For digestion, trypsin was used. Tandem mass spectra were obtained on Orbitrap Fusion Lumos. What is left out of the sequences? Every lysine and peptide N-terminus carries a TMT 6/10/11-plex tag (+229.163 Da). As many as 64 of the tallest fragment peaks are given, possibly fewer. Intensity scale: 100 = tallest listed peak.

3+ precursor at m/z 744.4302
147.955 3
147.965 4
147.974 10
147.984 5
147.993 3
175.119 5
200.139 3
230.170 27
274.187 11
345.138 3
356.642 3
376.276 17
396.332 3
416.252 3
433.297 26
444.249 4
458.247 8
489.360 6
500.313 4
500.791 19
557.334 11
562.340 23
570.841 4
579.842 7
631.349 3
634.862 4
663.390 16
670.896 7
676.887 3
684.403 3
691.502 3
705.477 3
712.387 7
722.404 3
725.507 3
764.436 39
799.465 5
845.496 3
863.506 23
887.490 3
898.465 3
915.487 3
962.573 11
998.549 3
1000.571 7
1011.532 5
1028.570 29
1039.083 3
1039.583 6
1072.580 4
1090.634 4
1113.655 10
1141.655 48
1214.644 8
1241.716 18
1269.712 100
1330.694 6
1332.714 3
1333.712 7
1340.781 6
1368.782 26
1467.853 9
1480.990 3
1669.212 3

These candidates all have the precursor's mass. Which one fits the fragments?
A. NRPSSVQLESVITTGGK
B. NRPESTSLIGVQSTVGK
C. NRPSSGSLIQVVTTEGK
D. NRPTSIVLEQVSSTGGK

The peptide is NRPSSGSLIQVVTTEGK (C). Compare the matched b and y ions: 5 for A, 3 for B, 17 for C and 4 for D.

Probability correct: 99%
Assigned peaks: 230.170 cleaved tag, 376.276 y1, 433.297 y2, 458.247 b7²⁺, 500.313 b2, 562.340 y3, 663.390 y4, 684.403 b4, 764.436 y5, 845.496 y6-H2O, 863.506 y6, 887.490 a7, 898.465 b7-NH3, 915.487 b7, 962.573 y7, 1000.571 a8, 1028.570 b8, 1090.634 y8, 1113.655 a9, 1141.655 b9, 1241.716 a10, 1269.712 b10, 1340.781 a11, 1368.782 b11, 1467.853 b12